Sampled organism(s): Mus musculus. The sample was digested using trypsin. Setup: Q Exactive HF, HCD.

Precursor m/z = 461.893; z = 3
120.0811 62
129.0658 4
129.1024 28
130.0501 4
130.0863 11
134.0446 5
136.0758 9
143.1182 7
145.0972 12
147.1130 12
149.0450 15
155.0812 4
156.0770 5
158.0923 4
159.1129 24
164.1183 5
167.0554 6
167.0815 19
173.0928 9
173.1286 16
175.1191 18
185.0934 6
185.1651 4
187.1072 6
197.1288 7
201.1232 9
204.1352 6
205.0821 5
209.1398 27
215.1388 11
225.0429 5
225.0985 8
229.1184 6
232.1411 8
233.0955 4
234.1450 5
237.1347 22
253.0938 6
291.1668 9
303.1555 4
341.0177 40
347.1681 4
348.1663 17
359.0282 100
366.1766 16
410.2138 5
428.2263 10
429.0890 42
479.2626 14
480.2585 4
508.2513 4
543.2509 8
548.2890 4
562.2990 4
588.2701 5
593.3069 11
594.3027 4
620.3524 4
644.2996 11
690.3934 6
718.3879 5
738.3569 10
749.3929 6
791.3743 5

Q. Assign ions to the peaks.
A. 147.11 = y1; 204.14 = y2; 291.17 = y3; 428.23 = y4; 543.25 = y5; 644.30 = y6; 791.37 = y7; 237.13 = b2; 366.18 = b3; 479.26 = b4; 593.31 = b5; 129.10 = y1-H2O; 130.09 = y1-NH3; 187.11 = y2-NH3; 410.21 = y4-H2O; 348.17 = b3-H2O; 209.14 = a2; 120.08 = immonium F

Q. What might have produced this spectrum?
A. HVELNFTDHSGK
Match confidence: 99%

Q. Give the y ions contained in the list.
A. y1, y2, y3, y4, y5, y6 and y7.